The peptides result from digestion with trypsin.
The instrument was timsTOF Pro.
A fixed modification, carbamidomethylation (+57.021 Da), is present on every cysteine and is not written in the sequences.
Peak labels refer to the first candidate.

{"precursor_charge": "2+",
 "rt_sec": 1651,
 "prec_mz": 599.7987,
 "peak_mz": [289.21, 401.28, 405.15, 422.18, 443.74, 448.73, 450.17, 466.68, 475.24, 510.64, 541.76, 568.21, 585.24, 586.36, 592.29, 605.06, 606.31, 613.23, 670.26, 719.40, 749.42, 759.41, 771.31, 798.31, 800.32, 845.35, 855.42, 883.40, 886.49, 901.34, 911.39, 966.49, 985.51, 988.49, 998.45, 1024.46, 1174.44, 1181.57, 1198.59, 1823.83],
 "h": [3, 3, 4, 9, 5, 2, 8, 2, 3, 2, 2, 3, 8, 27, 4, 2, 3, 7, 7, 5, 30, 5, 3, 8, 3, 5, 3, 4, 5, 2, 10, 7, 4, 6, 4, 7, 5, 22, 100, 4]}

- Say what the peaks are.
  401.28  y3
586.36  y5
749.42  y6
886.49  y7
443.74  y7 2+
450.17  b4
613.23  b5
670.26  b6
798.31  b7
911.39  b8
883.40  a8
1198.59  p

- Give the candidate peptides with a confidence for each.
  [Gln->pyro-Glu]-QSNHYGQIIR 99%

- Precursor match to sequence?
  theoretical_mz=599.8018; error=-5.2 ppm.

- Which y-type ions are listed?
  y3, y5, y6 and y7.

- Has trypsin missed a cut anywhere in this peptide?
  It has none.